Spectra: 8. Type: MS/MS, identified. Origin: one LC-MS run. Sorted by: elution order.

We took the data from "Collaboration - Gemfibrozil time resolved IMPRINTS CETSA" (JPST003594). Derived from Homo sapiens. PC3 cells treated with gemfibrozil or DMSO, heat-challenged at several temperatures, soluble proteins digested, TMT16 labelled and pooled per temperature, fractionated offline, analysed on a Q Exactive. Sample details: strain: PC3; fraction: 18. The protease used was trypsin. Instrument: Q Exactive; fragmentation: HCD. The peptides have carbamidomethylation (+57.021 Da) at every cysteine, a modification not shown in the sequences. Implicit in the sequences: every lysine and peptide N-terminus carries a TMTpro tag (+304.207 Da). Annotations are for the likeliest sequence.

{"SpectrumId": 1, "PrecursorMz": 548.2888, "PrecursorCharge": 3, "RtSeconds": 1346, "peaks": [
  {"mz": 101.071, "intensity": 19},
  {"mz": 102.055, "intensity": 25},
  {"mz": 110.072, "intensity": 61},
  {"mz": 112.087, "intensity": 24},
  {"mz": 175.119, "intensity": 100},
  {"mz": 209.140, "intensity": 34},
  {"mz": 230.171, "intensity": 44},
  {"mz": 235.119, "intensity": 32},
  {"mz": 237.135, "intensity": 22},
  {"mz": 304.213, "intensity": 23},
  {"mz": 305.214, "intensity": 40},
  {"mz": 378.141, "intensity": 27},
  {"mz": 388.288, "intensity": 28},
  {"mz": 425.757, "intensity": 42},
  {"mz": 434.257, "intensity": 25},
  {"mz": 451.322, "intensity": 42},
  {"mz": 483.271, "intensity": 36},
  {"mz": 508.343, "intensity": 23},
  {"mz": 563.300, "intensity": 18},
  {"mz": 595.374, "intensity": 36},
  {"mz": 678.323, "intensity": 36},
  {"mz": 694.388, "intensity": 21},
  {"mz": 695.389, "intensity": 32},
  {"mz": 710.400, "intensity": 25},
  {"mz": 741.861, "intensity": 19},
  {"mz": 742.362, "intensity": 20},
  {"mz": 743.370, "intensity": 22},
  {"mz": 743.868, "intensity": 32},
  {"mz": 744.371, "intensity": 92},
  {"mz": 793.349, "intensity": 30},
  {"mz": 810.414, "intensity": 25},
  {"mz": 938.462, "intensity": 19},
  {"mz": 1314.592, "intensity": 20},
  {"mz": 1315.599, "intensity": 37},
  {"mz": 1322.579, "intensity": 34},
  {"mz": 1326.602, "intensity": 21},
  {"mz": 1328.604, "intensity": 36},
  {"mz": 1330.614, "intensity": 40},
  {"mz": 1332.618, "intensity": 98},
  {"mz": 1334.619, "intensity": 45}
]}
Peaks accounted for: {"175.119": "y1 +R", "304.213": "y2²⁺ +K", "425.757": "y4²⁺ +NE", "483.271": "y5²⁺ +D", "434.257": "b1 +E", "563.300": "b2 +E", "678.323": "b3 +D", "793.349": "b4 +D", "102.055": "imm(E)", "112.087": "imm(R-NH3)", "305.214": "whole tag"}
First choice: EEDDNEKR
How sure: 99%
Modified residues: only the fixed ones
Source protein: Protein CDV3 homolog (CDV3, Q9UKY7)
Protein's organism: Homo sapiens

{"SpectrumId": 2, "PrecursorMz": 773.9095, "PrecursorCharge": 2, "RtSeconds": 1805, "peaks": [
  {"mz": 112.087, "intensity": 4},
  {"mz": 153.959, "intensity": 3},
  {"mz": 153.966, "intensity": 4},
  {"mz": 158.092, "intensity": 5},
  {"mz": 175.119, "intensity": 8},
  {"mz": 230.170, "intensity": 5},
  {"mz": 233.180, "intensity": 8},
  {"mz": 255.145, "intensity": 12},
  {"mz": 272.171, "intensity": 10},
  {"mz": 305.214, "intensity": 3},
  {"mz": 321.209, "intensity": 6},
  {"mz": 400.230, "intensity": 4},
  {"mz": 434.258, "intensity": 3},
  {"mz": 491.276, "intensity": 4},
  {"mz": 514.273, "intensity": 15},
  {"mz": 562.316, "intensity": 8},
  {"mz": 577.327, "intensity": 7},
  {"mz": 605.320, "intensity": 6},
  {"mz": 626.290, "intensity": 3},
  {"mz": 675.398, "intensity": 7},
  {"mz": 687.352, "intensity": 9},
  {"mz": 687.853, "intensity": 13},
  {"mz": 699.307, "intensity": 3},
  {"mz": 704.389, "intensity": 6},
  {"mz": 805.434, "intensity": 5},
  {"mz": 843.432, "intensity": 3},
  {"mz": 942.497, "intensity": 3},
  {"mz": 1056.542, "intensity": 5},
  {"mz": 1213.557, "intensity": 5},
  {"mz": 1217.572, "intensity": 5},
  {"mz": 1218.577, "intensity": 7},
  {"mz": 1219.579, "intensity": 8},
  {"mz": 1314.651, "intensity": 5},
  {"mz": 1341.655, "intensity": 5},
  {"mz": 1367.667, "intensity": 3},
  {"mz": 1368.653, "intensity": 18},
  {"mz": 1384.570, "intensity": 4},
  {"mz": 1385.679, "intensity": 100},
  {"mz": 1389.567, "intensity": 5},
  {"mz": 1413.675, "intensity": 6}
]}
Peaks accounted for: {"175.119": "y1 +R", "272.171": "y2 +P", "400.230": "y3 +Q", "514.273": "y4 +N", "843.432": "y7 +TVE", "942.497": "y8 +V", "1056.542": "y9 +N", "491.276": "b2 +GE", "605.320": "b3 +N", "704.389": "b4 +V", "805.434": "b5 +T", "158.092": "y1-NH3", "255.145": "y2-NH3", "626.290": "y5-NH3", "577.327": "a3", "112.087": "imm(R-NH3)", "305.214": "whole tag"}
First choice: GENVTVENQPR
How sure: 99%
Modified residues: only the fixed ones
Source protein: Exocyst complex component 4 (EXOC4, Q96A65)
Protein's organism: Homo sapiens

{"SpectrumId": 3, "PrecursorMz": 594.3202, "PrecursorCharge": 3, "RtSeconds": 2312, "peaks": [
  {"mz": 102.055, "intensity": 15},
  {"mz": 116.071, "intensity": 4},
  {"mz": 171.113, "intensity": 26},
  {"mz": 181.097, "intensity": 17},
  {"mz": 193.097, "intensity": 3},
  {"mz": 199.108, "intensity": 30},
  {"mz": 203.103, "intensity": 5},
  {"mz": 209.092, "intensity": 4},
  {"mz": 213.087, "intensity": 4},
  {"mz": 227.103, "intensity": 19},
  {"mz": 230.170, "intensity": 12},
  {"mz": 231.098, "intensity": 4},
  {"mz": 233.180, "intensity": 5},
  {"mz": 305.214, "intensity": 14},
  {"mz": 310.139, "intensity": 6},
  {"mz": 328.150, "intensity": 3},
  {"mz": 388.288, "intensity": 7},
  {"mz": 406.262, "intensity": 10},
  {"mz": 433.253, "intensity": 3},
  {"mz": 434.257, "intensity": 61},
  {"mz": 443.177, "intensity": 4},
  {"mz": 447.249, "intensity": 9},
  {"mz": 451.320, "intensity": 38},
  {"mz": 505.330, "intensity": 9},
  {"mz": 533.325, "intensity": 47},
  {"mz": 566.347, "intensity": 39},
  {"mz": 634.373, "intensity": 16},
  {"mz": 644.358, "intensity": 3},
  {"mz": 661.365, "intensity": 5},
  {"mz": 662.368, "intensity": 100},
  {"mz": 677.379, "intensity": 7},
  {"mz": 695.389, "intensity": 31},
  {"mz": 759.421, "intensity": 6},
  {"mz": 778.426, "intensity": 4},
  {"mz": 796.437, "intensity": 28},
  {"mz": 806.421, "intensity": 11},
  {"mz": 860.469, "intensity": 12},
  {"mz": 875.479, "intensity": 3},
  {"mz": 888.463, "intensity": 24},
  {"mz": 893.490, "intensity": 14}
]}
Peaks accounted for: {"451.320": "y1 +K", "566.347": "y2 +D", "695.389": "y3 +E", "796.437": "y4 +T", "893.490": "y5 +P", "447.249": "y5²⁺", "434.257": "b1 +E", "533.325": "b2 +V", "662.368": "b3 +E", "759.421": "b4 +P", "888.463": "b5 +E", "677.379": "y3-H2O", "778.426": "y4-H2O", "875.479": "y5-H2O", "644.358": "b3-H2O", "406.262": "a1", "505.330": "a2", "634.373": "a3", "860.469": "a5", "171.113": "PT-CO internal", "181.097": "PT-H2O internal", "199.108": "PT internal", "203.103": "TE-CO internal", "209.092": "EP-H2O internal", "213.087": "TE-H2O internal", "227.103": "EP internal", "231.098": "TE internal", "310.139": "EPT-H2O internal", "328.150": "EPT internal", "443.177": "PTED internal", "102.055": "imm(E)", "305.214": "whole tag"}
First choice: EVEPEPTEDK
How sure: 99%
Modified residues: only the fixed ones
Source protein: Eukaryotic translation initiation factor 2 subunit 2 (EIF2S2, P20042)
Protein's organism: Homo sapiens

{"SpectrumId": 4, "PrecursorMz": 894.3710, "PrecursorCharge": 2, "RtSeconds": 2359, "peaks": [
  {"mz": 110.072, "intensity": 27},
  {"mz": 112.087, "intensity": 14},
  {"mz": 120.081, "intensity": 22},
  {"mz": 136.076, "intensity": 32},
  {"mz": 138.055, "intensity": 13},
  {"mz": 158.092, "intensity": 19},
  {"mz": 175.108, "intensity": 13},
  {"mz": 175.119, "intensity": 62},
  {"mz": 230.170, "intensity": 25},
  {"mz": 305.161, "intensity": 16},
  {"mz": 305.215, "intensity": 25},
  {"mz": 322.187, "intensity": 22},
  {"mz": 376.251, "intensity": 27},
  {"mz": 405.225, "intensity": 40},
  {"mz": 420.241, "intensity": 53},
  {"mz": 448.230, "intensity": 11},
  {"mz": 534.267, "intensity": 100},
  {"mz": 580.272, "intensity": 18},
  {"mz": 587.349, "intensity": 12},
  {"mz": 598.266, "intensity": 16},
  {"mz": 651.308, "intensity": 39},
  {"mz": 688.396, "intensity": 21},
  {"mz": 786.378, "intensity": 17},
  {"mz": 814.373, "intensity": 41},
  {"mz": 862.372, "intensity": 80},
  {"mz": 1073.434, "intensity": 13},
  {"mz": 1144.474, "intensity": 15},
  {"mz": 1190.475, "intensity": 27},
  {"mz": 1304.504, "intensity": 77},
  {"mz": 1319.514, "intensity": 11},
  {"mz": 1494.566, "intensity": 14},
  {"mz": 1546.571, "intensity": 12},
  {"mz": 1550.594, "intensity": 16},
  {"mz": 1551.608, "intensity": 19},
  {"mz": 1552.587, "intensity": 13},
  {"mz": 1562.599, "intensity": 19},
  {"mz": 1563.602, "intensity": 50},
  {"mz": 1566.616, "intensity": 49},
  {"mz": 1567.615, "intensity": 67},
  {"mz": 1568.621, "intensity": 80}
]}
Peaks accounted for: {"175.119": "y1 +R", "322.187": "y2 +F", "598.266": "y4 +EM(ox)", "420.241": "b1 +D", "580.272": "b2 +C", "651.308": "b3 +A", "814.373": "b4 +Y", "1190.475": "b7 +CTD", "1319.514": "b8 +E", "158.092": "y1-NH3", "305.161": "y2-NH3", "405.225": "y3-CH4SO", "534.267": "y4-CH4SO", "1073.434": "y8-CH4SO", "1144.474": "y9-CH4SO", "1304.504": "y10-CH4SO", "786.378": "a4", "862.372": "parent-CH4SO²⁺", "112.087": "imm(R-NH3)", "120.081": "imm(F)", "136.076": "imm(Y)", "305.215": "whole tag"}
First choice: DCAYCTDEM(ox)FR
How sure: 99%
Modified residues: oxidation on M9
Source protein: Integrin beta-4 (ITGB4, P16144)
Protein's organism: Homo sapiens

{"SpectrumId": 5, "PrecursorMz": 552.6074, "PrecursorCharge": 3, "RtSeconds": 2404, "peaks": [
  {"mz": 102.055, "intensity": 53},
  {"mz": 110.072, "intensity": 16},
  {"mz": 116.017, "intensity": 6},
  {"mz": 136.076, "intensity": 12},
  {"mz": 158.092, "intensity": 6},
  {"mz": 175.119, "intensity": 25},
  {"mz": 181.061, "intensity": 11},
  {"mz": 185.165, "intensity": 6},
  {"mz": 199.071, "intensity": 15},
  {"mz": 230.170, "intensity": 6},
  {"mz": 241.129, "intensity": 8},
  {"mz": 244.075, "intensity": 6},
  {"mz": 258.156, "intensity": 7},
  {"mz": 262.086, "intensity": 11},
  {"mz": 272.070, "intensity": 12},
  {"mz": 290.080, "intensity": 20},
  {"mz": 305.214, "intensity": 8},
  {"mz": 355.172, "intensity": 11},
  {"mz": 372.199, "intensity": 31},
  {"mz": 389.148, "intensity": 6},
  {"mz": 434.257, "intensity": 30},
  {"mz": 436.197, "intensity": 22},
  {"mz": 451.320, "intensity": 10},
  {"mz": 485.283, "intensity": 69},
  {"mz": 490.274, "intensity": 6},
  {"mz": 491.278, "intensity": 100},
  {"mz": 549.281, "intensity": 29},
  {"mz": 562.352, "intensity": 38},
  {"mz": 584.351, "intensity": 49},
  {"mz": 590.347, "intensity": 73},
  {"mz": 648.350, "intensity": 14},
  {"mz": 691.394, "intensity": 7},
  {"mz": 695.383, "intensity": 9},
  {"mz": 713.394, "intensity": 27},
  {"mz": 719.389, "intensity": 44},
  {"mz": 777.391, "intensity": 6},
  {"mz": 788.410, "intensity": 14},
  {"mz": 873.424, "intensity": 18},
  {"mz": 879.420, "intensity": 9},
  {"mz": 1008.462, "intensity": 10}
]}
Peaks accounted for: {"175.119": "y1 +R", "436.197": "y3 +NM(ox)", "549.281": "y4 +I", "648.350": "y5 +V", "777.391": "y6 +E", "434.257": "b1 +E", "491.278": "b2 +G", "590.347": "b3 +V", "719.389": "b4 +E", "879.420": "b5 +C", "1008.462": "b6 +E", "158.092": "y1-NH3", "258.156": "y2-CH4SO", "372.199": "y3-CH4SO", "485.283": "y4-CH4SO", "584.351": "y5-CH4SO", "713.394": "y6-CH4SO", "873.424": "y7-CH4SO", "562.352": "a3", "691.394": "a4", "262.086": "NM(ox) internal", "272.070": "EC-H2O internal", "290.080": "EC internal", "389.148": "VEC internal", "102.055": "imm(E)", "305.214": "whole tag"}
First choice: EGVECEVINM(ox)R
How sure: 99%
Modified residues: oxidation on M10
Source protein: Pyruvate dehydrogenase E1 component subunit beta, mitochondrial (PDHB, P11177)
Protein's organism: Homo sapiens

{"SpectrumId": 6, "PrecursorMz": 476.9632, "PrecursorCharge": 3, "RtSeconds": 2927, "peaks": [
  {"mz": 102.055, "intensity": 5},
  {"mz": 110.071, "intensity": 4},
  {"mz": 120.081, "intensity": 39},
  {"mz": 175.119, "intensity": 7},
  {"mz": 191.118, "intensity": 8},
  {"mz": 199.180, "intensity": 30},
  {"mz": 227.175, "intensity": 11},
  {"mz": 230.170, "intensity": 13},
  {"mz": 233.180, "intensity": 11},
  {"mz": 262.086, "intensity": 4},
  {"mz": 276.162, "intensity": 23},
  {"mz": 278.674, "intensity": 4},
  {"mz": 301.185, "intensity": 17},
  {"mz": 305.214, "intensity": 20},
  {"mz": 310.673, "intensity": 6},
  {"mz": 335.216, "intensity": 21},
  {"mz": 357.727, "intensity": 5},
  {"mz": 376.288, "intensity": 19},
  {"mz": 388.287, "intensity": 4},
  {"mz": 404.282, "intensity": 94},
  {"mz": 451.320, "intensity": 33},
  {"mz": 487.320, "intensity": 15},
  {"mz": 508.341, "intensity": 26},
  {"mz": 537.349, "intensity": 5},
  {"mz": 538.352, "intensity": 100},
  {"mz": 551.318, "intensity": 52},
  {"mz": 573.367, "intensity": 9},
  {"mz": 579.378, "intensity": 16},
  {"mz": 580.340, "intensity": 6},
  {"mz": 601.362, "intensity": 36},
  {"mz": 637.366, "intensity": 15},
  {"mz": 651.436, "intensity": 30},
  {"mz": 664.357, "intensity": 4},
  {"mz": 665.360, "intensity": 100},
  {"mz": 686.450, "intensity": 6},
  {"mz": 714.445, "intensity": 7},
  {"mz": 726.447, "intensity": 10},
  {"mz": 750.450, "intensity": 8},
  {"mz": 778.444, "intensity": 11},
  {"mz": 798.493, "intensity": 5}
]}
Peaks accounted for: {"451.320": "y1 +K", "538.352": "y2 +S", "651.436": "y3 +I", "404.282": "b1 +V", "551.318": "b2 +M(ox)", "665.360": "b3 +N", "778.444": "b4 +L", "487.320": "b2-CH4SO", "601.362": "b3-CH4SO", "714.445": "b4-CH4SO", "376.288": "a1", "637.366": "a3", "750.450": "a4", "199.180": "LI-CO internal", "227.175": "LI internal", "262.086": "M(ox)N internal", "305.214": "whole tag"}
First choice: VM(ox)NLISK
How sure: 99%
Modified residues: oxidation on M2

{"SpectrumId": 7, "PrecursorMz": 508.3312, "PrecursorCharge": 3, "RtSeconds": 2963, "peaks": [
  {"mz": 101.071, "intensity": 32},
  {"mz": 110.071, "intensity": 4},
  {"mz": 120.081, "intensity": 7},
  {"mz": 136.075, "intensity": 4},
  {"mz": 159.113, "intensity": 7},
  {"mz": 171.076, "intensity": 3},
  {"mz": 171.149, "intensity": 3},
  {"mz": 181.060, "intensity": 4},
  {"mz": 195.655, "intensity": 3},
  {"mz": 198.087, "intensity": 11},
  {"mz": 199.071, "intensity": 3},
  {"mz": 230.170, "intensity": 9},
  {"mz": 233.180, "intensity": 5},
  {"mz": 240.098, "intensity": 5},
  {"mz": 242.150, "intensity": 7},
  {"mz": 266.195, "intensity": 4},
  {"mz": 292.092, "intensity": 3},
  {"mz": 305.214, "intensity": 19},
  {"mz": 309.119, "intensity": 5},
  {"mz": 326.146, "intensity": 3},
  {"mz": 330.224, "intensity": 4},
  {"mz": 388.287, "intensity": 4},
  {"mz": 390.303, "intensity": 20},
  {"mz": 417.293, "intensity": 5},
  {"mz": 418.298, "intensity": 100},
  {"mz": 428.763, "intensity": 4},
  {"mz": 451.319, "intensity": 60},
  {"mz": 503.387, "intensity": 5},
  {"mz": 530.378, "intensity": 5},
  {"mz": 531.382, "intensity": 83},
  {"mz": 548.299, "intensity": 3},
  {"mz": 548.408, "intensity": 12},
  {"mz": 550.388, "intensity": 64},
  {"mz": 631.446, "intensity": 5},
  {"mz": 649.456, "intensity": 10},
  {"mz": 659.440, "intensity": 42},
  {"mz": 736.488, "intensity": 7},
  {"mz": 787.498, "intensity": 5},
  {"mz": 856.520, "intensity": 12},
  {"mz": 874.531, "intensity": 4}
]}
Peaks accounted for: {"451.319": "y1 +K", "550.388": "y2 +V", "649.456": "y3 +V", "736.488": "y4 +S", "418.298": "b1 +I", "531.382": "b2 +L", "659.440": "b3 +Q", "787.498": "b4 +Q", "874.531": "b5 +S", "856.520": "b5-H2O", "390.303": "a1", "503.387": "a2", "631.446": "a3", "242.150": "LQ internal", "101.071": "imm(Q)", "305.214": "whole tag"}
First choice: ILQQSVVK
How sure: 99%
Modified residues: only the fixed ones
Source protein: Phosducin-like protein 3 (PDCL3, Q9H2J4)
Protein's organism: Homo sapiens

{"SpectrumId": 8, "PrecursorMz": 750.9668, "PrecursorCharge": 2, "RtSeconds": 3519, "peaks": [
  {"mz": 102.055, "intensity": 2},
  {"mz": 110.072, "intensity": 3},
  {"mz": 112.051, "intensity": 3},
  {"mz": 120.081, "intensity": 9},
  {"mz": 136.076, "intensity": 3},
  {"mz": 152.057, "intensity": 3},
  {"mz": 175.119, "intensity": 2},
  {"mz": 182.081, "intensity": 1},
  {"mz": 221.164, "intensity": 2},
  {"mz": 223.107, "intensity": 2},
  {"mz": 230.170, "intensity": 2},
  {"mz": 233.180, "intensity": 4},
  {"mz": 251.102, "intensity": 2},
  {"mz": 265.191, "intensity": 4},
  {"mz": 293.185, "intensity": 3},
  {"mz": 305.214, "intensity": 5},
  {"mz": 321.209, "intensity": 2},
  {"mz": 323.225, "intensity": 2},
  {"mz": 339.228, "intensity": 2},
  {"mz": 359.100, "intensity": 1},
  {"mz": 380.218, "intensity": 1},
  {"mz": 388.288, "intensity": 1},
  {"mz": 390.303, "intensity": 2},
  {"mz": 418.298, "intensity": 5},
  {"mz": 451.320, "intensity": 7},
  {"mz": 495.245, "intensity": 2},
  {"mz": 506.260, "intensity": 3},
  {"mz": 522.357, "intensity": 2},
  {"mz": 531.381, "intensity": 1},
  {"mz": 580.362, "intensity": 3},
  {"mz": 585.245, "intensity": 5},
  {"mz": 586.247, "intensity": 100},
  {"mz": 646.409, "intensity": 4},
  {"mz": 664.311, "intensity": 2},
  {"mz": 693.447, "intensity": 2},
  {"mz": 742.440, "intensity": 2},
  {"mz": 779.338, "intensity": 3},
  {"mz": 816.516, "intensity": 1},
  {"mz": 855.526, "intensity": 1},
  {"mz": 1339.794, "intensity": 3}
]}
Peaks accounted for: {"451.320": "y1 +K", "522.357": "y2 +A", "742.440": "y4 +GY", "855.526": "y5 +L", "418.298": "b1 +I", "531.381": "b2 +I", "646.409": "b3 +D", "816.516": "b5 +LG", "390.303": "a1", "136.076": "imm(Y)", "305.214": "whole tag"}
First choice: IIDLGYAK
How sure: 90%
Modified residues: only the fixed ones